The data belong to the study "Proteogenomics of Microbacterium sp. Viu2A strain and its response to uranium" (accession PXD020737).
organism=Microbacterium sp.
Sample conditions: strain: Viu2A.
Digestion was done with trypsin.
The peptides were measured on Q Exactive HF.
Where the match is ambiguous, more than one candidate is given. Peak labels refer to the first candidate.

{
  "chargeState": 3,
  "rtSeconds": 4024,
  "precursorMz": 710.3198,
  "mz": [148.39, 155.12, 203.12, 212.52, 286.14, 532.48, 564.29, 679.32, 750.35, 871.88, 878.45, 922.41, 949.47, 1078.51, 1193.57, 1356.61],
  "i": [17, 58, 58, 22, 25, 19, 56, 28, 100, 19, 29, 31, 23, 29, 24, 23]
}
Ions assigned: 564.29 [y4], 679.32 [y5 +D], 750.35 [y6 +A], 878.45 [y7 +K], 949.47 [y8 +A], 1078.51 [y9 +E], 1193.57 [y10 +D], 1356.61 [y11 +Y], 871.88 [y14++ +EQE], 922.41 [y15++ +T], 286.14 [b3 +GDI]
Leading candidate: GDITEQEYDEAKADFQNR
Probability correct: 99%
Next best: -
Bonds covered: 10 of 17
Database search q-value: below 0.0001
Observed mass: 2127.938 Da